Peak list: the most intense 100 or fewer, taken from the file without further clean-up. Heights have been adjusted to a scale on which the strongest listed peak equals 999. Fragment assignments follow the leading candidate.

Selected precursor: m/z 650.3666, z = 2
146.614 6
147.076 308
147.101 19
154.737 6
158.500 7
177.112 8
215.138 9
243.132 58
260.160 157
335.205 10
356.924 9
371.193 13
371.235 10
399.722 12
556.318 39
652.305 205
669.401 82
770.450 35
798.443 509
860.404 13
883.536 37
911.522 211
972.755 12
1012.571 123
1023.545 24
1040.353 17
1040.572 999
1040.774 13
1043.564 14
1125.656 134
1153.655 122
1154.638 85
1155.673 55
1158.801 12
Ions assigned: 147.076 y1, 260.160 y2, 371.235 b3, 556.318 b5, 669.401 b6, 335.205 b6^2+, 798.443 b7, 399.722 b7^2+, 911.522 b8, 1040.572 b9, 1153.655 b10, 243.132 y2-NH3, 371.193 y3-H2O, 1023.545 b9-NH3, 770.450 a7, 883.536 a8, 1012.571 a9, 1125.656 a10, 215.138 int TL
First choice: RTLQGLEIELQ 75%; or RTIQGLEIELQ 20%

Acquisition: Species: Homo sapiens. FFPE kidney sections on PEN slides, deparaffinized; glomeruli laser-microdissected; proteins extracted by heating at 98°C in Tris/zwittergent, reduced with TCEP, alkylated with iodoacetamide, digested with trypsin/LysC; label-free LC-MS/MS on Q Exactive. Proteins were cut into peptides with trypsin. Recorded on Q Exactive.